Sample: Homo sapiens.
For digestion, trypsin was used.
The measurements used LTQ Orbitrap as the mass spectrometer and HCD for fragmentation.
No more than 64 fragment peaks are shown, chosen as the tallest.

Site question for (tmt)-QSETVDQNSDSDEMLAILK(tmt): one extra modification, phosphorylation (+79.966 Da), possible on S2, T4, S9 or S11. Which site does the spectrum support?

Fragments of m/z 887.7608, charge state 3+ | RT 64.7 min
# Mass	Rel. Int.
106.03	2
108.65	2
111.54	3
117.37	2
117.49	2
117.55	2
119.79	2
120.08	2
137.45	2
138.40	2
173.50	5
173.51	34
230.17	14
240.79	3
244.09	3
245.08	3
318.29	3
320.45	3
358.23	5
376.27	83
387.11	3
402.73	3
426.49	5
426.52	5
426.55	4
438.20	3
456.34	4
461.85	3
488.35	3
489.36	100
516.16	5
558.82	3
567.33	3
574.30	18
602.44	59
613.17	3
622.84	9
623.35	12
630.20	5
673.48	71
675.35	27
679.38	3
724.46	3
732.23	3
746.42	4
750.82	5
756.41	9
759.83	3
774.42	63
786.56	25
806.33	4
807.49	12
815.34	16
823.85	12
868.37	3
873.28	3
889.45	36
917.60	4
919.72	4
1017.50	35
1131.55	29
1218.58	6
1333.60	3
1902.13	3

With the modification on S11 there is a fit to b(9) at 1218.58 and b(10) at 1333.60; with it on S9 there is not. Putting the modification on S11 matches b(5) at 774.42, b(6) at 889.45 and b(7) at 1017.50; putting it on T4 does not. Placement on S11 fits b(5) at 774.42, b(6) at 889.45 and b(7) at 1017.50; placement on S2 does not. The modification is assigned to S11: (tmt)-QSETVDQNSDS(ph)DEMLAILK(tmt).

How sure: 98%
Explained peaks:
376.27 y(1)
489.36 y(2)
602.44 y(3)
673.48 y(4)
786.56 y(5)
917.60 y(6)
358.23 b(1)
574.30 b(3)
675.35 b(4)
774.42 b(5)
889.45 b(6)
1017.50 b(7)
1131.55 b(8)
1218.58 b(9)
1333.60 b(10)
756.41 b(5)-H2O
746.42 a(5)
244.09 int DQ
245.08 int DE
230.17 cleaved tag